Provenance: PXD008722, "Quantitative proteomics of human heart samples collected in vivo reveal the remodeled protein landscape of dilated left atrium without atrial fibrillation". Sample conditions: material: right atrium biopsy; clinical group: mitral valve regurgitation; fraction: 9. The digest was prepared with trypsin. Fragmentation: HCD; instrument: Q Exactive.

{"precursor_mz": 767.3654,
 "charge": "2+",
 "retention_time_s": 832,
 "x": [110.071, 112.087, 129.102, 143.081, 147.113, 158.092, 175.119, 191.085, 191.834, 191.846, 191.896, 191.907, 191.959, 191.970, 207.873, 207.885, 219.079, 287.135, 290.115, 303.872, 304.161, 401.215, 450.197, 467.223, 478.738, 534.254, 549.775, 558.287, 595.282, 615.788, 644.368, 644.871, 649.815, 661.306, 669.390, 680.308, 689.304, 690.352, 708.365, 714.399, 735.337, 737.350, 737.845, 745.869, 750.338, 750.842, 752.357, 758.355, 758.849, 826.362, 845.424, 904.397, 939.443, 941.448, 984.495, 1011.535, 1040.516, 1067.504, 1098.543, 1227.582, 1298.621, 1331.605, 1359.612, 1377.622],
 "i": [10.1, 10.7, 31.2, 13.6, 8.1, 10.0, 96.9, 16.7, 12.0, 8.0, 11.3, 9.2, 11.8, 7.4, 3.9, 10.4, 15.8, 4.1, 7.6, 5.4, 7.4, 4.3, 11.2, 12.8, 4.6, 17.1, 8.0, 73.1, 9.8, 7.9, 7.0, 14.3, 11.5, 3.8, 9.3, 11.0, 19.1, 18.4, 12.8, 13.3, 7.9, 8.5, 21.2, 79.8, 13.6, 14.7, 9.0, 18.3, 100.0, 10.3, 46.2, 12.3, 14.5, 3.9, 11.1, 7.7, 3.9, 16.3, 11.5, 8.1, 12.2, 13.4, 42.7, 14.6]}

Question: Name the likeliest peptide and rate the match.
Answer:
#1 SMAENRHLQYER (0.99)

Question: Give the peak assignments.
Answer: 758.85 precursor-NH3²⁺ | 175.12 y1 | 558.29 y8²⁺ | 845.42 y6 | 1359.61 b11 | 689.30 b6 | 690.35 y5-H2O | 758.36 precursor-H2O²⁺ | 534.25 b9²⁺ | 191.09 a2 | 1067.50 b9 | 219.08 b2 | 939.44 b8 | 708.37 y5 | 467.22 y3 | 1298.62 y10-NH3 | 649.82 y10-NH3²⁺ | 1098.54 y8-NH3 | 450.20 y3-NH3 | 984.50 y7-NH3 | 680.31 b11²⁺ | 112.09 immonium R-NH3 | 826.36 b7 | 110.07 immonium H | 158.09 y1-NH3 | 595.28 y4 | 1227.58 y9-NH3 | 549.78 y8-NH3²⁺ | 615.79 b10²⁺ | 290.12 b3 | 304.16 y2 | 287.14 y2-NH3 | 661.31 a6